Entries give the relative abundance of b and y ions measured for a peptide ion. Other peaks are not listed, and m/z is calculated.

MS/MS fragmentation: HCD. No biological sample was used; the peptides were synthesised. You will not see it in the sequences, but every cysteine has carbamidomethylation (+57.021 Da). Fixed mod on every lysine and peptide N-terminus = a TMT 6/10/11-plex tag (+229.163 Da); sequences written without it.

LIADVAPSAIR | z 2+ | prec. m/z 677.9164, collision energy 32
[175.119:4099] y1
[288.203:200] y2
[343.254:6802] b1
[359.240:200] y3
[446.272:100] y4
[456.338:3899] b2
[527.375:1500] b3
[543.325:1400] y5
[614.362:1700] y6
[642.402:9600] b4
[713.430:10000] y7
[741.471:2700] b5
[812.508:5801] b6
[828.457:1899] y8
[899.495:5000] y9
[996.593:500] b8
[1012.579:6099] y10
[1067.630:1400] b9
[1180.714:1200] b10

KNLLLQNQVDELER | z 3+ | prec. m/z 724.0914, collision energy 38
[175.119:3999] y1
[294.218:700] b1^2
[304.162:400] y2
[351.239:3899] b2^2
[407.781:9902] b3^2
[417.246:1700] y3
[464.323:10000] b4^2
[520.865:4399] b5^2
[546.288:4600] y4
[584.895:3201] b6^2
[587.428:600] b1
[641.916:2000] b7^2
[661.315:1801] y5
[701.471:800] b2
[705.945:1400] b8^2
[755.479:400] b9^2
[760.384:1500] y6
[812.993:1000] b10^2
[814.555:1100] b3
[877.514:400] b11^2
[888.442:800] y7
[927.639:1200] b4
[998.578:400] b13^2
[1002.485:1899] y8
[1040.723:600] b5
[1130.544:1200] y9
[1168.782:200] b6
[1243.628:1200] y10
[1356.712:500] y11
[1469.796:100] y12
[1583.839:200] y13

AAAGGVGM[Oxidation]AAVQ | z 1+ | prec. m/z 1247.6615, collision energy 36
[301.207:4800] b1
[372.244:6699] b2
[443.282:5601] b3
[500.303:4199] b4
[557.324:10000] b5
[656.393:6099] b6
[713.414:7402] b7
[860.450:1400] b8
[931.487:1200] b9
[1002.524:1100] b10
[1101.592:300] b11

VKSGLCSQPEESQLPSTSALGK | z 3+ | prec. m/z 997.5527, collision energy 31
[329.239:100] b1
[376.276:400] y1
[433.297:1500] y2
[495.295:1100] y8^2
[546.381:900] y3
[551.837:400] y9^2
[552.336:400] b6^2
[595.852:300] b7^2
[617.418:600] y4
[659.382:300] y11^2
[659.881:2600] b8^2
[686.497:100] b2
[704.450:900] y5
[708.408:100] b9^2
[772.929:1100] b10^2
[805.498:500] y6
[836.951:700] y14^2
[837.450:2400] b11^2
[880.966:1400] b12^2
[892.530:600] y7
[943.634:300] b5
[944.497:400] y16^2
[944.996:4800] b13^2
[989.583:10000] y8
[1001.538:4800] b14^2
[1093.580:100] b16^2
[1102.667:1300] y9
[1103.665:800] b6
[1190.697:300] b7
[1230.725:300] y10
[1279.680:100] b20^2
[1317.758:700] y11
[1318.755:2400] b8
[1446.800:200] y12
[1544.851:100] b10
[1672.896:400] y14
[1673.893:400] b11
[1888.984:100] b13